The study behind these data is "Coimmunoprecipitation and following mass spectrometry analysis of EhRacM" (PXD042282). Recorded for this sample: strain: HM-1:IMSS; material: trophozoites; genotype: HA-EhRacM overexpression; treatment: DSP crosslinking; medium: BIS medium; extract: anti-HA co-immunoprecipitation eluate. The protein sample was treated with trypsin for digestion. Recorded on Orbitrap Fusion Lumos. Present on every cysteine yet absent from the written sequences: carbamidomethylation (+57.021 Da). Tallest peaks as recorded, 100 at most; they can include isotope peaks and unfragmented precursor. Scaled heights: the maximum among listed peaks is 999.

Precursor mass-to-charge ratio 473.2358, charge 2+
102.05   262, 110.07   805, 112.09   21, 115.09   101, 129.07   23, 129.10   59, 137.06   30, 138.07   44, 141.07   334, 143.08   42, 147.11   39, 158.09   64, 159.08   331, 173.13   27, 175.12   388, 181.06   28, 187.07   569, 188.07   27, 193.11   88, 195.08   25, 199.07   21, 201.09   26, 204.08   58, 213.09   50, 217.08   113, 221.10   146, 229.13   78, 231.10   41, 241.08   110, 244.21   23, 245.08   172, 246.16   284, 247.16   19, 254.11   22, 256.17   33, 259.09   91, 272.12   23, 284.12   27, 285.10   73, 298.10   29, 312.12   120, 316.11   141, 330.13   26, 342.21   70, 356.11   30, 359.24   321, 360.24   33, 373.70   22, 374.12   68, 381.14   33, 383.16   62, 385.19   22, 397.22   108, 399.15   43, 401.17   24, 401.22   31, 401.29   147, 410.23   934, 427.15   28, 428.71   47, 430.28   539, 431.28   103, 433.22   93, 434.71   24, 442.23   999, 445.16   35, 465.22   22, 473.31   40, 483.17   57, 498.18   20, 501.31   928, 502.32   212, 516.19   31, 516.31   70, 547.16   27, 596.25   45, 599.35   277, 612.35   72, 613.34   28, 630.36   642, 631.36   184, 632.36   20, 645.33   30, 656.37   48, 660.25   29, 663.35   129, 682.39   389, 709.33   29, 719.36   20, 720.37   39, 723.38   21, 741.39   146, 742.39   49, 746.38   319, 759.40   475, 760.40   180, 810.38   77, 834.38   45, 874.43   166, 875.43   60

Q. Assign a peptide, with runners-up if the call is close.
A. ADEEAAIAR - very high

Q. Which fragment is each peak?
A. 175.12 = y1; 246.16 = y2; 359.24 = y3; 430.28 = y4; 501.31 = y5; 630.36 = y6; 759.40 = y7; 874.43 = y8; 187.07 = b2; 316.11 = b3; 445.16 = b4; 516.19 = b5; 158.09 = y1-NH3; 229.13 = y2-NH3; 342.21 = y3-NH3; 612.35 = y6-H2O; 741.39 = y7-H2O; 428.71 = y8-H2O^2; 298.10 = b3-H2O; 427.15 = b4-H2O; 498.18 = b5-H2O; 159.08 = a2; 115.09 = int AA-CO; 143.08 = int AA; 201.09 = int EA; 217.08 = int DE-CO; 231.10 = int EE-CO; 241.08 = int EE-H2O; 245.08 = int DE; 254.11 = int EAA-H2O; 256.17 = int AAI; 259.09 = int EE; 272.12 = int EAA; 312.12 = int EEA-H2O; 330.13 = int EEA; 356.11 = int DEE-H2O; 374.12 = int DEE; 401.17 = int EEAA; 102.05 = imm(E); 112.09 = imm(R-NH3); 188.07 = b2+i; 247.16 = y2+i; 360.24 = y3+i; 431.28 = y4+i; 502.32 = y5+i; 631.36 = y6+i; 632.36 = y6+2i; 742.39 = y7-H2O+i; 760.40 = y7+i; 875.43 = y8+i
Probably co-isolated: HM(+15.99)M(+15.99)DLLR [z=2] - 285.10 = b2; 401.29 = y3; 516.31 = y4; 547.16 = b4; 660.25 = b5; 663.35 = y5; 810.38 = y6